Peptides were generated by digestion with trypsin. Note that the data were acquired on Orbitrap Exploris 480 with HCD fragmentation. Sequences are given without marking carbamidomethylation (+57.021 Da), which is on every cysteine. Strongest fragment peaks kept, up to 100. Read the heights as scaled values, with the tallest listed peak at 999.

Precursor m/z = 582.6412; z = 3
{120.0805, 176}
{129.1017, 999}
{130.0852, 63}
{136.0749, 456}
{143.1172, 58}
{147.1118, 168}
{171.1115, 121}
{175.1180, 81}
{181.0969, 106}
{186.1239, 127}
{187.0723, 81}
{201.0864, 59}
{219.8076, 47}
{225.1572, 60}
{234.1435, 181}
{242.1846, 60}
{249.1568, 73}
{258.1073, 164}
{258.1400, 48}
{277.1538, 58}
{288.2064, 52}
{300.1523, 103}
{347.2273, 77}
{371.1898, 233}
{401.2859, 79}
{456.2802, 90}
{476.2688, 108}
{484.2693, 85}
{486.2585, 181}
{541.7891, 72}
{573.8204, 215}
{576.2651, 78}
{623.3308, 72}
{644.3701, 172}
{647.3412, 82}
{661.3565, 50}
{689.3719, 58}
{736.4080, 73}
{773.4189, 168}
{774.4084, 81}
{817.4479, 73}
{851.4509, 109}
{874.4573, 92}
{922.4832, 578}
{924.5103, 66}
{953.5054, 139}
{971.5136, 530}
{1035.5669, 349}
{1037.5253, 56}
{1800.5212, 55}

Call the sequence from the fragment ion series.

The precursor at m/z 582.6412, charge 3+, has a neutral mass of 1744.902 Da.

Start at 19.018 (water plus a proton) and follow the y series from the C-terminus:
y1 175.1180: +156.1002 = R
y2 288.2064: +113.0884 = L/I
y3 401.2859: +113.0795 = L/I
y5 644.3701: +243.0842 = a gap that fits D + Q, or E + N, or G + W (order open)
y6 773.4189: +129.0488 = E
y7 874.4573: +101.0384 = T
y8 971.5136: +97.0563 = P
Beyond the last y ion, up to the whole peptide (MH+): 774.40 = an unread stretch

b ladder, starting at 1.007 for a proton, read from the N-terminus:
b2 171.1115: +170.1042 = a gap that fits A + V, or G + L/I (order open)
b3 300.1523: +129.0408 = E
b4 371.1898: +71.0375 = A
b5 484.2693: +113.0795 = L/I
b6 647.3412: +163.0719 = Y

Given the precursor mass, the b ion at 647.3412 and the y ion at 971.5136 break bonds that are 128.06 apart: Q

Putting the steps together: <gap 170.1042>EALYQPTE<gap 243.0842>LLR. This is not a full sequence. L is written for L/I.

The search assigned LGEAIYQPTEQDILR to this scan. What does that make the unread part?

- LG: calculated 170.106, observed 170.1042
- QD: calculated 243.086, observed 243.0842
Peptide mass: 1744.900 Da (calculated).

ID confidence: high
Annotated peaks: 971.5136 y8, 136.0749 imm Y, 371.1898 b4, 486.2585 y8²⁺, 644.3701 y5, 773.4189 y6, 258.1073 int(GEA), 953.5054 y8-H2O, 171.1115 b2, 300.1523 b3, 874.4573 y7, 456.2802 a5, 484.2693 b5, 647.3412 b6, 175.1180 y1, 401.2859 y3, 143.1172 a2, 288.2064 y2